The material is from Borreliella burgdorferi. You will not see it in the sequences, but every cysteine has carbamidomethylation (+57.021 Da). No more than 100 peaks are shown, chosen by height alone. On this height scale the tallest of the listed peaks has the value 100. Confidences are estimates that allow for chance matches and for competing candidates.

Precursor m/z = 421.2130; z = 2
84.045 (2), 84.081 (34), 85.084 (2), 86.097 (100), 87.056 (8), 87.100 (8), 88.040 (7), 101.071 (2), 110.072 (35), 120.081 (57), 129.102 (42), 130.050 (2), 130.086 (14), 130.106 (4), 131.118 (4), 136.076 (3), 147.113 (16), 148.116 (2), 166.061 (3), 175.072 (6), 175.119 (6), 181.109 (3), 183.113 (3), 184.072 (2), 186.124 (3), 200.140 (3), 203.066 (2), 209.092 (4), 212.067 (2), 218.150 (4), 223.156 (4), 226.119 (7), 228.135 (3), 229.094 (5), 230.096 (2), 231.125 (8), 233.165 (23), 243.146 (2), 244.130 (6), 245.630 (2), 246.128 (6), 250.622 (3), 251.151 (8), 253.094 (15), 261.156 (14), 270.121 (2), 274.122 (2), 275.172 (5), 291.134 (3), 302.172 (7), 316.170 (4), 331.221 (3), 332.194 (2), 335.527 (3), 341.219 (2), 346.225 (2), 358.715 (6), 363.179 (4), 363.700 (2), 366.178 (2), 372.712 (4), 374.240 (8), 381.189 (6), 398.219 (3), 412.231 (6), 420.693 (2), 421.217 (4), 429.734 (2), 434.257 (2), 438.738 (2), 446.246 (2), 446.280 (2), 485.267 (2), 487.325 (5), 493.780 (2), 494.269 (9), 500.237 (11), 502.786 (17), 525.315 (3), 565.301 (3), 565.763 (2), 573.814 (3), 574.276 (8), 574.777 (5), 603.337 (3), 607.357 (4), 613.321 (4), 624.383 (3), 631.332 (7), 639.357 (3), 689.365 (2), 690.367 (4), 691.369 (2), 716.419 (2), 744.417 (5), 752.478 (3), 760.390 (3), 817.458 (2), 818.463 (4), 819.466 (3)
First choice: N[Deamidated]SNLHGAK
Posterior probability: 98%
Competing matches: none
Calculated monoisotopic mass: 840.4090 Da
Matched intensity: 44%
Cleavages seen: 7 of 7
Order taken from the database: none
Explained peaks: 147.113 is y1, 218.150 is y2, 275.172 is y3, 412.231 is y4, 525.315 is y5, 639.357 is y6, 363.700 is y7++, 203.066 is b2, 129.102 is y1-H2O, 130.086 is y1-NH3, 200.140 is y2-H2O, 88.040 is a1, 175.072 is a2, 421.217 is prec++, 84.081 is imm(K-NH3), 86.097 is imm(L/I), 87.056 is imm(N), 110.072 is imm(H), 85.084 is imm(K-NH3) M+1, 87.100 is imm(L/I) M+1, 130.106 is y1-H2O M+1, 148.116 is y1 M+1